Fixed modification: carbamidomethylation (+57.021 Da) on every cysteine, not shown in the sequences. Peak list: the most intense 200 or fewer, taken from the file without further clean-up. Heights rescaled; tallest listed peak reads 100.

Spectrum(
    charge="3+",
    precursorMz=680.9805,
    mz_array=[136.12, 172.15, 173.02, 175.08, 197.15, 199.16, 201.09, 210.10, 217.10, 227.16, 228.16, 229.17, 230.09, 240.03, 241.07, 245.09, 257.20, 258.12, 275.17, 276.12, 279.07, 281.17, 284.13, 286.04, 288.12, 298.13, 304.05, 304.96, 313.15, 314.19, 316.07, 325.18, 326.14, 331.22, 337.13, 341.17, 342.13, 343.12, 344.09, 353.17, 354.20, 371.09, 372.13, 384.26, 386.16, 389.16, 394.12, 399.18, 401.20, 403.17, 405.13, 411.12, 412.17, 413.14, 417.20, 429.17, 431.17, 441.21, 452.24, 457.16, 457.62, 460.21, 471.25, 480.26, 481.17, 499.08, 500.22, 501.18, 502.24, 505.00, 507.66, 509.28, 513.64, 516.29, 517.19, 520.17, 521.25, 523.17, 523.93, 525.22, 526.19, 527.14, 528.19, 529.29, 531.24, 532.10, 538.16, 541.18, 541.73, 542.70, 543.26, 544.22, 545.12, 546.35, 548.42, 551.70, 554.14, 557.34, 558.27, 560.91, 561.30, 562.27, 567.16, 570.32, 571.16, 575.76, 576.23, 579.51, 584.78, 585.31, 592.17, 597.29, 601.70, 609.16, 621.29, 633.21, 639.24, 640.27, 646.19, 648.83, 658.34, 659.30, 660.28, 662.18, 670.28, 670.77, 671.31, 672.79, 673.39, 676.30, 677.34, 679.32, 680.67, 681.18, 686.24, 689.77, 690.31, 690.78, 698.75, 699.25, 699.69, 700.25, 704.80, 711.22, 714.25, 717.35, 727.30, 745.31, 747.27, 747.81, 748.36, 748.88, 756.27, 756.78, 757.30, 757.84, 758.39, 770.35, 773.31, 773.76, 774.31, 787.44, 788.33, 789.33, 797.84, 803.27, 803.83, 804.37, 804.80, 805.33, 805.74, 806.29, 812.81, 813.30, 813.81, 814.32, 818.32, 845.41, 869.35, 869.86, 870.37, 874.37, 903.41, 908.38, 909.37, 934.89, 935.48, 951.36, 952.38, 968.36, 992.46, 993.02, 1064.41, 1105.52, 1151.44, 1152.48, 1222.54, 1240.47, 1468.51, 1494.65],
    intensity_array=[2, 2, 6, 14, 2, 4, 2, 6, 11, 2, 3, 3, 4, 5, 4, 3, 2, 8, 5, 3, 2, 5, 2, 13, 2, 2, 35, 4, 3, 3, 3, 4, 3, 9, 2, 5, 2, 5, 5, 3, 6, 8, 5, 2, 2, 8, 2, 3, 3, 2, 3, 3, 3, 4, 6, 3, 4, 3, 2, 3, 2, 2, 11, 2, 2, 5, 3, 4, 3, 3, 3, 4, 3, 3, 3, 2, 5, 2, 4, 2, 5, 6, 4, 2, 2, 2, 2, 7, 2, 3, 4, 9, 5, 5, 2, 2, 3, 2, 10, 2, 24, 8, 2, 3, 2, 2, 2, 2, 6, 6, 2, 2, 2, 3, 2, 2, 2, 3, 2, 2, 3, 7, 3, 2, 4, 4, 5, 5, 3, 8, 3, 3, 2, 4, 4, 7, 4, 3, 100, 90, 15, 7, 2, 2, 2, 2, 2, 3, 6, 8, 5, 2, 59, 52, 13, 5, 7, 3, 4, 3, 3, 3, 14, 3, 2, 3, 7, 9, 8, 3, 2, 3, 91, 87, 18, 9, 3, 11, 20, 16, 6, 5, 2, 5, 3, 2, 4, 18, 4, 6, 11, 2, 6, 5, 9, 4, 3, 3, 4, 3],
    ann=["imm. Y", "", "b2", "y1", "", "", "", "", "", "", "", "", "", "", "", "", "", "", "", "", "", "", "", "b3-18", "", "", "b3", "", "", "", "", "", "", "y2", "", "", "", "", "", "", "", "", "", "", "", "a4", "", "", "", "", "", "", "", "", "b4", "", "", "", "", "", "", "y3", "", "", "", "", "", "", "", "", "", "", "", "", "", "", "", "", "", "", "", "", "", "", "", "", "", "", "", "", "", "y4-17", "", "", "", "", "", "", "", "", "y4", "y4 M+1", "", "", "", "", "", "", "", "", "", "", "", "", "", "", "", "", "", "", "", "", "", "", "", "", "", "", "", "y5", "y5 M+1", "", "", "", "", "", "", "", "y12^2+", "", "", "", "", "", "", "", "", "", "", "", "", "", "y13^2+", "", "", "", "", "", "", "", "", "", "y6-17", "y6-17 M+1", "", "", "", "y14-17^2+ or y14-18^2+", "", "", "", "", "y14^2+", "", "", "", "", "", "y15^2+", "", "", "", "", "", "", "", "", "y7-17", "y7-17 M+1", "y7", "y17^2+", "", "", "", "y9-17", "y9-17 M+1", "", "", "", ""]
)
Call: GDMIIDGGNSLYEDTERR (confidence 99%)
Modifications: none
Precursor mass error: -1.1 ppm
Explained intensity: 36%
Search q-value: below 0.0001
From protein: 6-phosphogluconate dehydrogenase, decarboxylating (Tery_1834, Q114I4)
Location: 95-112
Species: Trichodesmium erythraeum
Observed mass: 2039.920 Da
Order not shown by the fragments: G7-L11, Y12-E13

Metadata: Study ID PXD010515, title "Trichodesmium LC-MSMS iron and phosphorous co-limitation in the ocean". The sample comes from Trichodesmium erythraeum IMS101. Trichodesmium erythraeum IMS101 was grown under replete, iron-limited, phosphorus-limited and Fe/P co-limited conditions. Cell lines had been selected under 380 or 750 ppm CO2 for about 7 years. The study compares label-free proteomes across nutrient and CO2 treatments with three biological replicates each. Sample details: strain: IMS101. The protein sample was treated with trypsin for digestion. Recorded on Orbitrap Fusion. MS2 resolution: low (0.5 m/z tolerance).